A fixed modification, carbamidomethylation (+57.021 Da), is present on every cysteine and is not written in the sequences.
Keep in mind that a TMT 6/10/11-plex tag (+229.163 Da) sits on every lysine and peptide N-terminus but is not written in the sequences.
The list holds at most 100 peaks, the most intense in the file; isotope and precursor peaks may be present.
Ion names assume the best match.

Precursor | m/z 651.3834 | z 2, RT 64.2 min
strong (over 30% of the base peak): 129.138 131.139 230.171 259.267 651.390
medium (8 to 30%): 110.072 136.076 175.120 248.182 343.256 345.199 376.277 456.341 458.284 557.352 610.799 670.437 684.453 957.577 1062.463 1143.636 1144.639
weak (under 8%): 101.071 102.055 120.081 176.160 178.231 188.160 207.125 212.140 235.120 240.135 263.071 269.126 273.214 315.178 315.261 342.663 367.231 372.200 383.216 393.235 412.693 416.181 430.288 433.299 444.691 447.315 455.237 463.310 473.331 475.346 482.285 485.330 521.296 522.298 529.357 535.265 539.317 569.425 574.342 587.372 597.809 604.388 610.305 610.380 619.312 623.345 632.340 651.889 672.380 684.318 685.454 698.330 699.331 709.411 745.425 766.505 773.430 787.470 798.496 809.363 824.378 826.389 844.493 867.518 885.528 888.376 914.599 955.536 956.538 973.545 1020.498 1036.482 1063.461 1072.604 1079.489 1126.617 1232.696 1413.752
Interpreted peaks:
mz,ion
175.120,y1
632.340,y5
745.425,y6
844.493,y7
957.577,y8
345.199,b1
458.284,b2
557.352,b3
670.437,b4
798.496,b5
885.528,b6
867.518,b6-H2O
430.288,a2
529.357,a3
651.390,p++
101.071,imm. Q
102.055,imm. E
230.171,intact tag
129.138,reporter ion
131.139,reporter ion
651.889,p++ isotope
Ranked matches: {"DIVIQSLER": "very high, 99%"}
Mods: only the fixed ones; Theoretical neutral mass: 1300.7554 Da; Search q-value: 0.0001; Source protein: Uncharacterized RNA methyltransferase YfjO (yfjO, O31545); Location: 107-115; Taxon: Bacillus subtilis; Neutral mass: 1300.752 Da; Order not shown by the fragments: L7-E8
Probable co-eluting peptide: HTAPHVTLM(+15.99)DEVDVTNLVAHR, 4+, precursor 650.84. Ions: y3 383.216, y4 482.285, b3 539.317, y6 709.411, b5 773.430, b7 973.545

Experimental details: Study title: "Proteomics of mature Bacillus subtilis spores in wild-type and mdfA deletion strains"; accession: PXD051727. The material is from Bacillus subtilis PY79. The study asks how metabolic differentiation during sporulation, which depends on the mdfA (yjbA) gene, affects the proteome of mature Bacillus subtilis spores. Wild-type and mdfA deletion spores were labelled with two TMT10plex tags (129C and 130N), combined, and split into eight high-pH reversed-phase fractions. The sample: strain: PY79; material: mature spores; extract: high pH reversed-phase peptide fraction; fraction: 3. The digesting enzyme was trypsin. Spectrometer: Orbitrap Fusion.